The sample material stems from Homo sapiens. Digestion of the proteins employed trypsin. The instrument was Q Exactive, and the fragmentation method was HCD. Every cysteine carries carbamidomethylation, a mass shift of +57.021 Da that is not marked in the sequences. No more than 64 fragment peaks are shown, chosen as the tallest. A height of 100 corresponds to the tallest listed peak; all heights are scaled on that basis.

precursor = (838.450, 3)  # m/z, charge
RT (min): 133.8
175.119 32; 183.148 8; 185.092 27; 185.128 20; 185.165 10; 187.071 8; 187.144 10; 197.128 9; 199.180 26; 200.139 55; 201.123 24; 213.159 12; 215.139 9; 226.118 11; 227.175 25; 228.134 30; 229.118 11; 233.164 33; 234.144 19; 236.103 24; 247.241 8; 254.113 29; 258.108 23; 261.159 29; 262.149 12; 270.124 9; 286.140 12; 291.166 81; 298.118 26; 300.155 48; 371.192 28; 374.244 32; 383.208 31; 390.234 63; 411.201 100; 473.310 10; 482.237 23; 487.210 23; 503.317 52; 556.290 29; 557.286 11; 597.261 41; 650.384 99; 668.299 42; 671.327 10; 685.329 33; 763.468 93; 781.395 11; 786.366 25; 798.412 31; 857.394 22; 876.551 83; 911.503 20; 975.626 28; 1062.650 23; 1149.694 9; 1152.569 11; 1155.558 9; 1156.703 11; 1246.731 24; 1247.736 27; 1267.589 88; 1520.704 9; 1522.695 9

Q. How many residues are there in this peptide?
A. 23 residues in total.

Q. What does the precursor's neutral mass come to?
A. Take the m/z, subtract 1.00728, multiply what remains by 3, and you get 2512.328 Da.

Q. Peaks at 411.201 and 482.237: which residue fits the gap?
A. The step is 71.036; alanine (A) has residue mass 71.037 and matches it.

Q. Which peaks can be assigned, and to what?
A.
ion	m/z
y2 +SK	234.144
y3 +G	291.166
y4 +V	390.234
y5 +L	503.317
y6 +F	650.384
y7 +L	763.468
y8 +L	876.551
y9 +V	975.626
y10 +S	1062.650
y11 +S	1149.694
y12 +P	1246.731
b2 +(-17.03)-QW	298.118
b3 +L	411.201
b4 +A	482.237
b5 +D	597.261
b6 +A	668.299
b10	1152.569
b11 +D	1267.589
b14-H2O	1520.704
a2	270.124
a3	383.208
int(PS)	185.092
int(LA)	185.128
int(VL-CO)	185.165
int(AD)	187.071
int(LL-CO)	199.180
int(VL)	213.159
int(LL)	227.175
int(LF-CO)	233.164
int(ADA)	258.108
int(LF)	261.159
int(LAD)	300.155
int(LADA)	371.192
int(LLF)	374.244
int(VLLF)	473.310
int(KEND)	487.210
y12 isotope	1247.736

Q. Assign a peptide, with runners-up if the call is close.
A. (-17.03)-QWLADALKENDPSSVLLFLVGSK 0.99

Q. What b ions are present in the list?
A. b2, b3, b4, b5, b6, b10 and b11.